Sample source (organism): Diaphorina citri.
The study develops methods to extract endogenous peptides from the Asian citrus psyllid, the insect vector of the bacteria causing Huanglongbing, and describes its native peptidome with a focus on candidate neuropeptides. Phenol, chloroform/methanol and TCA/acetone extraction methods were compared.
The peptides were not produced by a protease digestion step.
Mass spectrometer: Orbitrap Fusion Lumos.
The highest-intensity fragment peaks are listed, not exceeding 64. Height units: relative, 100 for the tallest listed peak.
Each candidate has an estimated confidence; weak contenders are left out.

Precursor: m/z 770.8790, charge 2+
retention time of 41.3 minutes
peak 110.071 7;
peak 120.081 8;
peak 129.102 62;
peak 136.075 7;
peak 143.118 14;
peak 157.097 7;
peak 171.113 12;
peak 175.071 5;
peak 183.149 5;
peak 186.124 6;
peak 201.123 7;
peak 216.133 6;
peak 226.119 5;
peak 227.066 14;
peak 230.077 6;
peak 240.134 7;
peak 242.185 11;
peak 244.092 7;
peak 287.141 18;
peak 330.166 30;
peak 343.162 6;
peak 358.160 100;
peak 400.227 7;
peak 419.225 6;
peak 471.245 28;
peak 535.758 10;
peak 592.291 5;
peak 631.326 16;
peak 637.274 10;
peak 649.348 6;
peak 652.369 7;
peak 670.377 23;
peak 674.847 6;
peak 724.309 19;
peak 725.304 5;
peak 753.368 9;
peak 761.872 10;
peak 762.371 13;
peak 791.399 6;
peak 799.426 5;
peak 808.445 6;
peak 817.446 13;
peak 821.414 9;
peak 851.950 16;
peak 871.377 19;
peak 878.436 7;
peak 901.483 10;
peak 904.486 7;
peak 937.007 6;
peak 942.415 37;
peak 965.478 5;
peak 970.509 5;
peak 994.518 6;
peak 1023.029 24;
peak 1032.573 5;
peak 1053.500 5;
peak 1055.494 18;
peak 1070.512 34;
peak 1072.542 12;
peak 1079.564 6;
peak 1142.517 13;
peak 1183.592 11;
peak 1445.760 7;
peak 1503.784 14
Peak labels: 637.274 = y6 | 724.309 = y7 | 871.377 = y8 | 942.415 = y9 | 1070.512 = y10 | 535.758 = y10^2+ | 1183.592 = y11 | 358.160 = b3 | 471.245 = b4 | 670.377 = b6 | 817.446 = b7 | 904.486 = b8 | 1032.573 = b9 | 631.326 = b11^2+ | 674.847 = b12^2+ | 175.071 = y2-H2O | 227.066 = b2-H2O | 652.369 = b6-H2O | 799.426 = b7-H2O | 330.166 = a3 | 761.872 = prec-H2O^2+ | 762.371 = prec-NH3^2+ | 216.133 = int SK | 230.077 = int ND | 242.185 = int LK | 120.081 = immonium F
Best hit: [+42.0106]-SDLLKAFSKNDSSS
Certainty: very high
Modified residues: acetylation on the N-terminus
Molecular formula: C65H105N17O26
Error: +1.2 ppm
Matched intensity: 54%
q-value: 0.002
From protein: Septin (LOC103510464, A0A1S4EDM1)
Organism: Diaphorina citri
Order not shown by the fragments: S1-L3, N10-D11